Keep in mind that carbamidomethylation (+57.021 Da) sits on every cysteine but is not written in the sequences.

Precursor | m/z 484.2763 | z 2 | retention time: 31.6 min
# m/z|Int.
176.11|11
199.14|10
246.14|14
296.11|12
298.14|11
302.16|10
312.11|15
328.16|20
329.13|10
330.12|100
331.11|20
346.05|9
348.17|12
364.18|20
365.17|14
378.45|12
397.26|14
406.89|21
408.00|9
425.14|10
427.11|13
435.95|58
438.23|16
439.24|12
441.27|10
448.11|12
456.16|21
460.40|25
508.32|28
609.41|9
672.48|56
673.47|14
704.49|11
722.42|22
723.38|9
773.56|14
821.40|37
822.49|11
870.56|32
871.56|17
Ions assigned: 246.14 is y2 | 296.11 is b3 | 435.95 is y8++ | 460.40 is y4 | 508.32 is b5 | 609.41 is b6 | 672.48 is y6 | 673.47 is y6 13C | 704.49 is b7-H2O | 722.42 is b7 | 723.38 is b7 13C | 773.56 is y7 | 821.40 is b8 | 822.49 is b8 13C | 870.56 is y8 | 871.56 is y8 13C
Assignment: PPTPDTIVK [99%]
Precursor mass error: -0.6 ppm | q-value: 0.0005 | From protein: Hydrolase (TCDM_05110, V5BER0) | Species: Trypanosoma cruzi | Observed mass: 966.538 Da | Stretches of unproven order: P4-D5

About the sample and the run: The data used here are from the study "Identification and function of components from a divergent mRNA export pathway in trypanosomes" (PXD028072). Taxon: Trypanosoma cruzi Dm28c. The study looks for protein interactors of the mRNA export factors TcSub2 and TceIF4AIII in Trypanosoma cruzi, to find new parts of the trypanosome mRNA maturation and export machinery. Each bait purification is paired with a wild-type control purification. Sample details: strain: Dm28c; treatment: pull-down bait TceIF4AIII. Enzyme: trypsin. The peptides were measured on LTQ Orbitrap XL ETD. Fragments were measured at unit resolution, so match them within 0.5 m/z.